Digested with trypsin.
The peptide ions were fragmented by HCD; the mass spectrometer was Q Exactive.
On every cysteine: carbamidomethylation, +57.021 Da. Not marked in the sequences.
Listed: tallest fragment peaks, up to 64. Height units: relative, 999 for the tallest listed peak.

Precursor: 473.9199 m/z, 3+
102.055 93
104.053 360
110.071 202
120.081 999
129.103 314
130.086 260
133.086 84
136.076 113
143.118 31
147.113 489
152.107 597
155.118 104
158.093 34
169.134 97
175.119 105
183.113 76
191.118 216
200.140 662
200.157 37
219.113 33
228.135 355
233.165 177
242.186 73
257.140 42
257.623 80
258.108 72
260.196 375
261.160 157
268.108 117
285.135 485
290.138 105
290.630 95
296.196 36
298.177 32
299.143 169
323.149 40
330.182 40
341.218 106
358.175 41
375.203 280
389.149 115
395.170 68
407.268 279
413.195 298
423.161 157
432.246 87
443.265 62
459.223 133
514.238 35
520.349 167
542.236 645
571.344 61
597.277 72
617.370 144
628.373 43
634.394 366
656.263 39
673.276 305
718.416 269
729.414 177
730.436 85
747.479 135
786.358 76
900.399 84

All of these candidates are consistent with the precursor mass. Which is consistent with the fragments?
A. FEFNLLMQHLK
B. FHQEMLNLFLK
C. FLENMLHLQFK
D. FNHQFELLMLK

B (FHQEMLNLFLK).

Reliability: firm
Fragment matches: imm. E at 102.055 | imm. M at 104.053 | imm. H at 110.071 | imm. F at 120.081 | y1-H2O at 129.103 | y1-NH3 at 130.086 | y1 at 147.113 | LN-CO internal at 200.140 | LN internal at 228.135 | LF-CO internal at 233.165 | y2-H2O at 242.186 | a2 at 257.140 | QE internal at 258.108 | y2 at 260.196 | LF internal at 261.160 | b2 at 285.135 | LNL internal at 341.218 | NLF internal at 375.203 | QEM internal at 389.149 | HQE internal at 395.170 | y3 at 407.268 | b3 at 413.195 | a4 at 514.238 | y4 at 520.349 | b4 at 542.236 | y5-NH3 at 617.370 | y5 at 634.394 | b5 at 673.276 | y6 at 747.479 | b6 at 786.358 | b7 at 900.399